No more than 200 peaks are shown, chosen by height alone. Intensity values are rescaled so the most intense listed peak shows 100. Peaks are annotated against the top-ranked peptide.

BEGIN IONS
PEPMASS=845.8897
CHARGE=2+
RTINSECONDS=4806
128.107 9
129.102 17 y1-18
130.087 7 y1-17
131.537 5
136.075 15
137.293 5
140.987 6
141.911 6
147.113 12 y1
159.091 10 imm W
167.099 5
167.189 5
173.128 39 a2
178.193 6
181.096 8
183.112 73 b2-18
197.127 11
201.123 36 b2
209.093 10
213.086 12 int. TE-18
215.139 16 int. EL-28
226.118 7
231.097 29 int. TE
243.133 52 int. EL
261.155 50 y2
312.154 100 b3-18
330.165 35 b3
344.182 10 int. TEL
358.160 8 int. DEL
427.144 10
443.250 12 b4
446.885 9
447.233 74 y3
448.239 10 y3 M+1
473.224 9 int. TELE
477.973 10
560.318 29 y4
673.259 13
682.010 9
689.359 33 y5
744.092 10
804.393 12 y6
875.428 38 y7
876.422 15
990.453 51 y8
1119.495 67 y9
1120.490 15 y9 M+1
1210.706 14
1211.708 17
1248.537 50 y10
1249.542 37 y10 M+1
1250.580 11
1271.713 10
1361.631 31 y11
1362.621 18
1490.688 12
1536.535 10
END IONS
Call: VTELEEDADELWNK, 99%
Mods: none
Error: -5.0 ppm
Share of listed intensity explained: 79%
From protein: Ribosome biogenesis protein NSA1 (NSA1, P53136)
Position in protein: 434-447
Neutral mass: 1689.765 Da
Residues whose order the peaks leave open: V1-T2

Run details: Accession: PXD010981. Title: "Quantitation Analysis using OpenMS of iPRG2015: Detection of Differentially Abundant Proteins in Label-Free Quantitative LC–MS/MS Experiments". The sample was prepared from Saccharomyces cerevisiae. Recorded for this sample: strain: S288c (ATCC 204508); material: tryptic digest of whole cells with spiked-in protein digests; spike-in mixture: sample 1. Enzyme: trypsin. Fragment spectra were generated by HCD and measured on Q Exactive.